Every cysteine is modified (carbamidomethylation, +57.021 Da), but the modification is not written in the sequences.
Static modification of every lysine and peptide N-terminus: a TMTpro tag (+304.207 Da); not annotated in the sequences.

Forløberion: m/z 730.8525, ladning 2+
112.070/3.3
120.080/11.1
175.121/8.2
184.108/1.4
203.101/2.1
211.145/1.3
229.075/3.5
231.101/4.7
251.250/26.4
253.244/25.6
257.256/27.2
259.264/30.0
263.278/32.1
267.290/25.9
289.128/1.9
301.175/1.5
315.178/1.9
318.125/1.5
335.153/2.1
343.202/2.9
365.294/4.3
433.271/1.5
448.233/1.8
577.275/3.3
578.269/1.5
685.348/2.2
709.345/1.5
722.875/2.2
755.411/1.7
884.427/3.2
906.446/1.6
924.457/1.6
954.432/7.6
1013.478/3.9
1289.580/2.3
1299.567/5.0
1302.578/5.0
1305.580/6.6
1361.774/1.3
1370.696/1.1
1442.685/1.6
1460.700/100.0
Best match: SDFTEEICR
Est. probability: 0.85
Also possible: none in contention
Molecular formula: C55[13C]7H98N14[15N]2O22S
Monoisotopic mass: 1459.6938 Da
Precursor mass error: -2.3 ppm
Share of listed intensity explained: 38%
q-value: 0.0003
Neutral mass: 1459.690 Da
Peptide ends: one end was not made by the enzyme
Peak assignments:
- y1, 175.121
- y2, 335.153
- y3, 448.233
- y4, 577.275
- y7, 954.432
- b5, 884.427
- b6, 1013.478
- y2-NH3, 318.125
- parent, 1460.700
- Imm-F, 120.080

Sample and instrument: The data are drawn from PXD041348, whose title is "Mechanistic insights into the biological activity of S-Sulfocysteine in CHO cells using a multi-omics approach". Organism: Cricetulus griseus. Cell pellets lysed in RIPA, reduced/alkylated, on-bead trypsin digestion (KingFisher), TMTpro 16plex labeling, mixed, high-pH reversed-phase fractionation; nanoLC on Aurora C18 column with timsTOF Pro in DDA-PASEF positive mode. Sample details: run type: fraction series; strain: CHO-K1 GS; material: cells; extract: tryptic peptides, high pH reversed-phase fraction; fraction: fraction 1. Digestion: trypsin. What were the spectra measured on? timsTOF Pro.